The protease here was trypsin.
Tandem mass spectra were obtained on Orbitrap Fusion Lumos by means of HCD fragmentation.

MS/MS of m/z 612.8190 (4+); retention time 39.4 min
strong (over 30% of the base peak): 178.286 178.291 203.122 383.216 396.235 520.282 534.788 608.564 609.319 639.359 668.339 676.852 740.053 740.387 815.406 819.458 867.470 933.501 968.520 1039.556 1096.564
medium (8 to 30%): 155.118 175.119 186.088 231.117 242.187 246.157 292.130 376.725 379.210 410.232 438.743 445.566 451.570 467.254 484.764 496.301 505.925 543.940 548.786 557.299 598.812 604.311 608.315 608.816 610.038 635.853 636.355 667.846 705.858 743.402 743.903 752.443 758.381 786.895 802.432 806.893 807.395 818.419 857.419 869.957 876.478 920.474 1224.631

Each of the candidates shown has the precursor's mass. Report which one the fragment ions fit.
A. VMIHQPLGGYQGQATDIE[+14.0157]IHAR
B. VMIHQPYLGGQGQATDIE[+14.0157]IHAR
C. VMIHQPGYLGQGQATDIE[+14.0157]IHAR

(A)
Looking at matched b and y ions, we get 32 for A, 21 for B and 21 for C.

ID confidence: very likely
Explained peaks: 175.119 [y1], 246.157 [y2], 383.216 [y3], 496.301 [y4], 639.359 [y5], 752.443 [y6], 376.725 [y6(2+)], 867.470 [y7], 968.520 [y8], 484.764 [y8(2+)], 1039.556 [y9], 520.282 [y9(2+)], 676.852 [y12(2+)], 451.570 [y12(3+)], 758.381 [y13(2+)], 505.925 [y13(3+)], 786.895 [y14(2+)], 815.406 [y15(2+)], 543.940 [y15(3+)], 920.474 [y17(2+)], 740.053 [y20(3+)], 231.117 [b2], 609.319 [b5], 819.458 [b7], 410.232 [b7(2+)], 876.478 [b8], 438.743 [b8(2+)], 933.501 [b9], 467.254 [b9(2+)], 1096.564 [b10], 548.786 [b10(2+)], 1224.631 [b11], 667.846 [y12-H2O(2+)], 668.339 [y12-NH3(2+)], 806.893 [y15-NH3(2+)], 802.432 [b7-NH3], 203.122 [a2], 608.315 [precursor-H2O(4+)], 608.564 [precursor-NH3(4+)], 186.088 [QG internal], 292.130 [YQ internal], 379.210 [IHQ internal], 608.816 [precursor-NH3(4+) iso1], 740.387 [y20(3+) iso1], 807.395 [y15-NH3(2+) iso1]